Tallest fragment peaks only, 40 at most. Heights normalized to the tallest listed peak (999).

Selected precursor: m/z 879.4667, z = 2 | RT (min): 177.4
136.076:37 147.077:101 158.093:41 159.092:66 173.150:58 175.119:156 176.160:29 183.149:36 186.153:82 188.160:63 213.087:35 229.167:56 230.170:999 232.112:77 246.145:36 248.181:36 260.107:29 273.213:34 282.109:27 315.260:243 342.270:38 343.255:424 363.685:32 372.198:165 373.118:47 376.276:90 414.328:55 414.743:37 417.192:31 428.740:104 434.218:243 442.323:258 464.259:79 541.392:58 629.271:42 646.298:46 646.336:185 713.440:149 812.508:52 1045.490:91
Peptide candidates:
  [+229.1629]-IVVGDVWNPDC[+57.0215]VR | 99%
Modifications: a TMT 6/10/11-plex tag on the N-terminus and carbamidomethylation on C11
Error: +3.1 ppm
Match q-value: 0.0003
Precursor neutral mass: 1756.919 Da
Peak annotations:
m/z 230.170: intact tag
m/z 343.255: b1
m/z 442.323: b2
m/z 315.260: a1
m/z 434.218: y3
m/z 175.119: y1
m/z 713.440: b5
m/z 1045.490: y8
m/z 232.112: int. C[+57.0215]V-CO
m/z 159.092: immonium W
m/z 541.392: b3
m/z 414.328: a2
m/z 812.508: b6
m/z 373.118: int. PDC[+57.0215]
m/z 646.298: y5
m/z 629.271: y5-NH3
m/z 158.093: y1-NH3
m/z 213.087: int. PD
m/z 417.192: y3-NH3
m/z 260.107: int. C[+57.0215]V

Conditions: The sample originates from Emiliania huxleyi. Enzyme used for proteolysis: trypsin. How were the spectra acquired? On Q Exactive HF, using HCD.